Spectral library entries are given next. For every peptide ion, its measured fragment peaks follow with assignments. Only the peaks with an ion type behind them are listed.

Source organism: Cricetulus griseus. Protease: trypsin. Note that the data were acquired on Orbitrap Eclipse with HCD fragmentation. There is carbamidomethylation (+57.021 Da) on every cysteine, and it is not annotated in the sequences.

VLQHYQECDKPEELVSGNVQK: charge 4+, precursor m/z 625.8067
> 185.165 23 = a_2+
> 213.160 10 = b_2+
> 227.102 6 = PE internal
> 258.143 8 = y_2-NH3+
> 259.103 7 = SGN internal
> 275.171 14 = y_2+
> 356.144 15 = PEE internal
> 358.172 6 = VSGN internal
> 545.304 15 = y_5+
> 632.334 100 = y_6+
> 720.669 6 = y_18+++
> 731.405 23 = y_7+
> 769.396 7 = b_6+
> 828.870 31 = b_13++
> 885.406 19 = b_14++
> 898.437 9 = b_7+
> 1173.501 11 = b_9+
> 1301.597 6 = b_10+
Match probability: 0.99